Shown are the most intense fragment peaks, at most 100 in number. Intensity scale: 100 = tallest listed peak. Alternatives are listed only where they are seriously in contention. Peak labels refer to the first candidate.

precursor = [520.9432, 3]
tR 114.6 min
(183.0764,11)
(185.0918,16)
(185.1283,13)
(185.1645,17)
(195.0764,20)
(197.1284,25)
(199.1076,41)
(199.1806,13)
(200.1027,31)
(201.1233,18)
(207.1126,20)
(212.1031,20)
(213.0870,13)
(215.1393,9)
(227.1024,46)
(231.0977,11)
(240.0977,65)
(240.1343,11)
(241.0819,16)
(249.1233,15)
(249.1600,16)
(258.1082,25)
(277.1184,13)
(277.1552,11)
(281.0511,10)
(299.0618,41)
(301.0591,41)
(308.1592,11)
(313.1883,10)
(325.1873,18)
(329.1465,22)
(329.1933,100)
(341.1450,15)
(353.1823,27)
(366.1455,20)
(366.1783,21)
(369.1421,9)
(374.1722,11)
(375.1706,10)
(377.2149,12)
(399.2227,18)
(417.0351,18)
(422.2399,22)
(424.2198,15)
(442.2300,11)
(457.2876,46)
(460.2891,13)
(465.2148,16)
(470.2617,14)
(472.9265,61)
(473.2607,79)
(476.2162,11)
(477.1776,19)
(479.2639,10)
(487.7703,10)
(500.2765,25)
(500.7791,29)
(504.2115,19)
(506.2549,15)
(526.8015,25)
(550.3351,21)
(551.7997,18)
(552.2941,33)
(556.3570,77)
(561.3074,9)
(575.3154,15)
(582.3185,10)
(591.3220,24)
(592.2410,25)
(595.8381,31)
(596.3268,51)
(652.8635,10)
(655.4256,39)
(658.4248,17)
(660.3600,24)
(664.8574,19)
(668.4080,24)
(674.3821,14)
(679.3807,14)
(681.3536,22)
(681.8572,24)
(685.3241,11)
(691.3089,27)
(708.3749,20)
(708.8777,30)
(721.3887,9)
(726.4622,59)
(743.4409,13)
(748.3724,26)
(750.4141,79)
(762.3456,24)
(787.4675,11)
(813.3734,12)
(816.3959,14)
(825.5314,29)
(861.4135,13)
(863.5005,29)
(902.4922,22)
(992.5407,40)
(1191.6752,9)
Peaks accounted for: 329.19 = y3 | 473.26 = y12^3 13C | 556.36 = y5 | 472.93 = y12^3 | 726.46 = y7 | 457.29 = y4 | 655.43 = y6 | 595.84 = y10^2 | 825.53 = y8 | 660.36 = y11^2
Sequences that fit:
  GSPEFW(diox)VAVVKPGR - 90%
Modified residues: dioxidation on W6; Calculated monoisotopic mass: 1559.8096 Da; Mass error: -1.2 ppm; Matched intensity: 23%; Backbone bonds with an ion: 9 of 13; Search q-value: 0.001; Protein match: Large ribosomal subunit protein uL16 (rplP, Q8KAH9); Position in protein: 88-101; Measured neutral mass: 1559.808 Da; Order not shown by the fragments: G1-S2, F5-W6, P12-R14

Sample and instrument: The analysed material came from Chlorobaculum tepidum TLS. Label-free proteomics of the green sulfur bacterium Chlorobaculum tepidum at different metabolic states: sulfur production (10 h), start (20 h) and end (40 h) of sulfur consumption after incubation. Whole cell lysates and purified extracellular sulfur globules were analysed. Conditions of this sample: material: whole cell lysate; time: 40 hours post incubation. Digestion protease: trypsin. The peptide ions were fragmented by HCD.